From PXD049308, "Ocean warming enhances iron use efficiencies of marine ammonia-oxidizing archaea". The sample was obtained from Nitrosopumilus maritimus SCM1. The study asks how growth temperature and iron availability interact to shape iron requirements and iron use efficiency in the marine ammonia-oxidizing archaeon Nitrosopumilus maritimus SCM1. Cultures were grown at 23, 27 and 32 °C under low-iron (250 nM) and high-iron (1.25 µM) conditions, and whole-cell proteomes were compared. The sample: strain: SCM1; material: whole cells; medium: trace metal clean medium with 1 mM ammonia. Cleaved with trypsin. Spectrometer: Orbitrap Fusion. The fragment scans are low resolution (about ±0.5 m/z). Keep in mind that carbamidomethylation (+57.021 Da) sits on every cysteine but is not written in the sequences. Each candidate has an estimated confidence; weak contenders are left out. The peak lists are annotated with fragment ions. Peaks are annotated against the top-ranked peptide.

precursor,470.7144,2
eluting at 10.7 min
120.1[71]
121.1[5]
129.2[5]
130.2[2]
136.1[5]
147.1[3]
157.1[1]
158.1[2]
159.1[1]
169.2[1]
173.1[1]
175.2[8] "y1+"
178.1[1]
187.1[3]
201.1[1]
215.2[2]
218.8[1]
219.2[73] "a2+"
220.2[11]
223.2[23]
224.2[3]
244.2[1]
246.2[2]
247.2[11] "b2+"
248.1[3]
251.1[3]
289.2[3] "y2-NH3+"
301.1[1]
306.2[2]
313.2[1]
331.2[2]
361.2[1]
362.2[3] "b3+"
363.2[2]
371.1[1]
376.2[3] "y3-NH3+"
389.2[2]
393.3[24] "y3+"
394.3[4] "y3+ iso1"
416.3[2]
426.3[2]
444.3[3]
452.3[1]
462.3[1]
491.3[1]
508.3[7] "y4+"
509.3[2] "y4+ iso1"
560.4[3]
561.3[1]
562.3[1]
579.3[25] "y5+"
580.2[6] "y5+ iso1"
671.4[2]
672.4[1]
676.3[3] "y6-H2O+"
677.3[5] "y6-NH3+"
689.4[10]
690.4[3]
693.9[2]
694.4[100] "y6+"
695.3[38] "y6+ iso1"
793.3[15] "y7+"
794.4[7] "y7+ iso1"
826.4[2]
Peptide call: FVDADSMR
Confidence in the match: 99%
Modifications: none; Theoretical neutral mass: 939.4120 Da; Precursor error: +2.4 ppm; Backbone bonds with an ion: 6 of 7; Protein: Glutamate--tRNA ligase (gltX, A9A423); Protein's organism: Nitrosopumilus maritimus; Order not shown by the fragments: S6-M7